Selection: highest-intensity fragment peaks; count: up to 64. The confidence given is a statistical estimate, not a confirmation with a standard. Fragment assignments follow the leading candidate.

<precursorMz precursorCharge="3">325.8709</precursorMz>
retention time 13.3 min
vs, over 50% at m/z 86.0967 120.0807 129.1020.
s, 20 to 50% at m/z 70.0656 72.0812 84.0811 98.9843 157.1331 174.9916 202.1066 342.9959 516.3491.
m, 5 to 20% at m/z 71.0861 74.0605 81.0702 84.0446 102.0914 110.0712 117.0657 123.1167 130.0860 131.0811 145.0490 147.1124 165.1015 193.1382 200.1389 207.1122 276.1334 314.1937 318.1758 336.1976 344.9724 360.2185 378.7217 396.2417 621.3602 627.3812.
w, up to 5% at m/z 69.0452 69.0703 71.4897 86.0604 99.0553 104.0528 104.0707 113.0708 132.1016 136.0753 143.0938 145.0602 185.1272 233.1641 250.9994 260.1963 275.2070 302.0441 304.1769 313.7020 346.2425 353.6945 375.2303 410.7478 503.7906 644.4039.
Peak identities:
147.1124: y1 +K
74.0605: y1^2
275.2070: y2 +K
346.2425: y3 +A
516.3491: y5 +GI
644.4039: y6 +Q
396.2417: y7^2 +F
185.1272: b2 +AL
129.1020: y1-H2O
130.0860: y1-NH3
627.3812: y6-NH3
314.1937: y6-NH3^2
157.1331: a2
84.0446: imm Q-NH3
84.0811: imm K-NH3
86.0967: imm L/I
120.0807: imm F
Proposed peptide: ALFQGIAKK [almost certain, 98%]
PTMs: none
Calculated monoisotopic mass: 974.5913 Da
Precursor error: -0.4 ppm
Matched intensity: 50%
Backbone bonds with an ion: 6 of 8
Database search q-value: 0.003
Protein's organism: Homo sapiens
Residues the ladder does not order: A1-L2, G5-I6

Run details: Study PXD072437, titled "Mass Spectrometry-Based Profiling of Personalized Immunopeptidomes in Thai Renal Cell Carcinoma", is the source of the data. Derived from Homo sapiens. Conditions of this sample: material: kidney tumour tissue; clinical group: renal cell carcinoma; extract: HLA class I immunopeptides (W6/32 immunoprecipitation); fraction: 2. No digest: the peptides were measured without adding a protease. For these measurements the instrument was Q Exactive HF.